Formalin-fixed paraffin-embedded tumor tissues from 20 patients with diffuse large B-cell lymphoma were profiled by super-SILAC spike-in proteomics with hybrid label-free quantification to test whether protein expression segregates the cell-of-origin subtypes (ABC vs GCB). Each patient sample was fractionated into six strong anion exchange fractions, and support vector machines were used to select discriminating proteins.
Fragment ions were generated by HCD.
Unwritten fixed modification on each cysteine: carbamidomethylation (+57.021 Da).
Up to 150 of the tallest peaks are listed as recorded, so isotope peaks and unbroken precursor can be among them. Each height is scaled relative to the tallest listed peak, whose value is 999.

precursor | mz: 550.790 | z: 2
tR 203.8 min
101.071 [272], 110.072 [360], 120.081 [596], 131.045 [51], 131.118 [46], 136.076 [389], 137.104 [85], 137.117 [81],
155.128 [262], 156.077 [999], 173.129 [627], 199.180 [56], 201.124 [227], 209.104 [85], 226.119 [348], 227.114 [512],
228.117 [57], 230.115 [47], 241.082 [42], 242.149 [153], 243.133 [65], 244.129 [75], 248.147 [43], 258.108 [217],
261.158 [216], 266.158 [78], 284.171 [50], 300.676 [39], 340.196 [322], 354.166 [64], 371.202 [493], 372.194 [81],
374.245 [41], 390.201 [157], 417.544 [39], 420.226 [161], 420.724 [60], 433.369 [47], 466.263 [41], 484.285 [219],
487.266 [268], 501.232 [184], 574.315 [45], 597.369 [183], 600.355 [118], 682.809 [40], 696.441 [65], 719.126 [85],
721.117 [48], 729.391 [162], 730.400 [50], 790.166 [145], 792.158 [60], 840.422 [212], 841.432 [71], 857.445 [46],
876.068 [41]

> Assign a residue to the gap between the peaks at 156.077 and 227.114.
Peak-to-peak difference 71.037; matches alanine (A), residue mass 71.037.

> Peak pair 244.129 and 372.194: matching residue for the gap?
Between the peaks lies a gap of 128.065, matching glutamine (Q), for which the residue mass is 128.059.

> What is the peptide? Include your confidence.
[Carbamyl]-SLQELFLAH, probability 99%

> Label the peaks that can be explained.
156.077: y1 | 227.114: y2 | 340.196: y3 | 487.266: y4 | 600.355: y5 | 300.676: y5²⁺ | 729.391: y6 | 857.445: y7 | 131.045: b1 | 244.129: b2 | 372.194: b3 | 501.232: b4 | 209.104: y2-H2O | 840.422: y7-NH3 | 420.226: y7-H2O²⁺ | 226.119: b2-H2O | 230.115: int. QE-CO | 242.149: int. LQ | 243.133: int. EL | 258.108: int. QE | 261.158: int. LF | 374.245: int. LFL | 390.201: int. ELF | 101.071: Imm-Q | 110.072: Imm-H | 120.081: Imm-F | 228.117: y2+i | 420.724: y7-H2O²⁺+i | 730.400: y6+i | 841.432: y7-NH3+i

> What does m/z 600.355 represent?
What appears at m/z 600.355 is y5, namely the last 5 residues (LFLAH), charge 1+.

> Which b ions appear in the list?
b1, b2, b3 and b4.